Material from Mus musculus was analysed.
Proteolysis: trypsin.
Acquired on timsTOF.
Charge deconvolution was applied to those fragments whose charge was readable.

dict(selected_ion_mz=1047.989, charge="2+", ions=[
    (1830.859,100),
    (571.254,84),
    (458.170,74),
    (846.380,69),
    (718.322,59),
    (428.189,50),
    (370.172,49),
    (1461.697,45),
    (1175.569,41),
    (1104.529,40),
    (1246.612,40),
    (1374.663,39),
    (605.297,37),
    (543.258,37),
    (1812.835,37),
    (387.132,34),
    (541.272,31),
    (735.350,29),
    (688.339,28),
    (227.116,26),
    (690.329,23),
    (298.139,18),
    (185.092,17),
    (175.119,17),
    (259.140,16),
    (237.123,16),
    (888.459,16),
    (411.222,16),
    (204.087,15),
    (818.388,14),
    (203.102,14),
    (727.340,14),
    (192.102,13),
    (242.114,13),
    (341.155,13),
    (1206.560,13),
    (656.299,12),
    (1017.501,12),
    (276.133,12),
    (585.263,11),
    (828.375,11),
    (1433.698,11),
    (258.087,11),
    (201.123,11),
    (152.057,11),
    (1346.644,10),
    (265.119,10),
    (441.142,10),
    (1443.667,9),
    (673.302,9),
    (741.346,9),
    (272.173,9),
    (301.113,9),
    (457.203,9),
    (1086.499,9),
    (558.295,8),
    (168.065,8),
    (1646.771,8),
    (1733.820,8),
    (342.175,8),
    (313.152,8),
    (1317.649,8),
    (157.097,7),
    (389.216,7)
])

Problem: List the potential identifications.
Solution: {"YTPSGQSGAAASESLFISNHA": "almost certain"}

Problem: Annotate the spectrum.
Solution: {"1830.859": "y19", "428.189": "y4", "370.172": "internal PSGQ", "1461.697": "y15", "1175.569": "y11", "1104.529": "y10", "1246.612": "y12", "1374.663": "y14", "1812.835": "y19-H2O", "541.272": "y5", "688.339": "y6", "227.116": "y2", "237.123": "a2", "888.459": "y8", "242.114": "internal PSG", "341.155": "y3", "1017.501": "y9", "265.119": "b2", "1443.667": "y15-H2O", "457.203": "internal PSGQS", "1646.771": "y17", "1733.820": "y18", "1317.649": "y13"}